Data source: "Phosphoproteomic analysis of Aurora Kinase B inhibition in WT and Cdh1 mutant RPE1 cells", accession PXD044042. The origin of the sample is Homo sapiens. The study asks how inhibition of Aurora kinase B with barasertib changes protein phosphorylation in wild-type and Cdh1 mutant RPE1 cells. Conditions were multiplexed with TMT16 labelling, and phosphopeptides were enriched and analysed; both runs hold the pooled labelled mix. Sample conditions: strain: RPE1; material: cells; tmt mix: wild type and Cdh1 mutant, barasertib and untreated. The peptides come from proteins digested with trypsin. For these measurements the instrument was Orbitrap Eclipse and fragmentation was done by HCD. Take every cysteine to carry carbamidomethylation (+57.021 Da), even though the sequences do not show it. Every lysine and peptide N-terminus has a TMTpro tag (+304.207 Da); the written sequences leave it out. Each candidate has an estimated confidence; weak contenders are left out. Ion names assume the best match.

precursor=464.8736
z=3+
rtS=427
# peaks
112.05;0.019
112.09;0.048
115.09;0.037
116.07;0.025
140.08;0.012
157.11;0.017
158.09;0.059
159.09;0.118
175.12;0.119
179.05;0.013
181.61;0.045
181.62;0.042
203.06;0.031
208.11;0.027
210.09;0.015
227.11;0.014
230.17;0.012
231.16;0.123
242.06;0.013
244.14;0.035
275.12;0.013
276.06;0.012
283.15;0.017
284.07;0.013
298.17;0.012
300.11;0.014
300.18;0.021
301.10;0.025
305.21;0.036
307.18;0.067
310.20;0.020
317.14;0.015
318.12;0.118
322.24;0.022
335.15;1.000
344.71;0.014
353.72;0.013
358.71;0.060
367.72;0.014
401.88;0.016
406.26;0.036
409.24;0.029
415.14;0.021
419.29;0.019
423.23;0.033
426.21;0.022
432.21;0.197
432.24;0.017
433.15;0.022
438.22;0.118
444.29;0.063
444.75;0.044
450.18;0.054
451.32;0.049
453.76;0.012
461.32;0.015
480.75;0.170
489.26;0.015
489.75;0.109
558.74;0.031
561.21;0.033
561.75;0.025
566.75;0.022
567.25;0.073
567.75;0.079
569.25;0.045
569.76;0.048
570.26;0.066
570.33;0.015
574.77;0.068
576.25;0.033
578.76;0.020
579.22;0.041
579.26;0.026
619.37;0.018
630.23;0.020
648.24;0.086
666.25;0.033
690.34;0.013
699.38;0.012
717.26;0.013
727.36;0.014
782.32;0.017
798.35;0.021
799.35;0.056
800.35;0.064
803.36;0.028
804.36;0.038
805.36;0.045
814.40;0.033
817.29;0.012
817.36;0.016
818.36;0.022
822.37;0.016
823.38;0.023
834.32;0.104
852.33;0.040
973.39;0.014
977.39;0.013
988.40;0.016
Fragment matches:
112.09,immonium R-NH3
157.11,y1-H2O
158.09,y1-NH3
159.09,immonium W
175.12,y1
231.16,b1²⁺
276.06,internal-DC
305.21,cleaved tag
317.14,y2-H2O
318.12,y2-NH3
335.15,y2
358.71,b3-H3PO4²⁺
423.23,b4-H3PO4²⁺
432.21,p-H3PO4³⁺
433.15,y3-NH3
450.18,y3
461.32,b1
480.75,b5-H3PO4²⁺
561.21,y4-H2O
579.22,y4
648.24,y5-H3PO4
814.40,b3
834.32,y6-H3PO4
Possible sequences:
1. RWS(+79.97)EDCR 99%
Formula: C48[13C]7H87N16[15N]2O20PS | Precursor mass error: +0.8 ppm | Matched intensity: 52% | Bonds covered: 5 of 6 | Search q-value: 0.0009 | Protein match: ETS domain-containing transcription factor ERF (ERF, P50548) | Organism: Homo sapiens | Precursor neutral mass: 1391.599 Da | Order not shown by the fragments: W2-S3